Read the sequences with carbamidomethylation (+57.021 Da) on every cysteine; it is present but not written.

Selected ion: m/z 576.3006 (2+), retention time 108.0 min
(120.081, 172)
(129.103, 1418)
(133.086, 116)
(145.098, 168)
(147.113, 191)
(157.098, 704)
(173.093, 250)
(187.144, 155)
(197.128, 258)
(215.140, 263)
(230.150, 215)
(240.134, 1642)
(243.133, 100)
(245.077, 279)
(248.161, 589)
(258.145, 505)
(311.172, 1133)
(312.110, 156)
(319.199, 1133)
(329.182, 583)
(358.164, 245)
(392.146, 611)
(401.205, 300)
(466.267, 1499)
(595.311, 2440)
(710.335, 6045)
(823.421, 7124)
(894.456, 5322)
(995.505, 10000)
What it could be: {"[+43.0058]-ITALDEFATK": "likely, 80%", "none of these": "unlikely, 20%"}
Ions assigned:
147.113  y1
248.161  y2
319.199  y3
466.267  y4
595.311  y5
710.335  y6
823.421  y7
894.456  y8
995.505  y9
157.098  b1
258.145  b2
329.182  b3
240.134  b2-18
311.172  b3-18
129.103  a1
230.150  a2
145.098  TA-28 internal
173.093  TA internal
245.077  DE internal
358.164  LDE internal
392.146  DEF internal
401.205  TALD internal
120.081  immonium F

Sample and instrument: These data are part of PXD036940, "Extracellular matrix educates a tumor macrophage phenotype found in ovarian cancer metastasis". The sample was prepared from Homo sapiens. Sample details: clinical group: ovarian cancer metastasis; extract: ECM enrichment, urea solubilization, trypsin digest. Protease used: trypsin. The instrument was Q Exactive.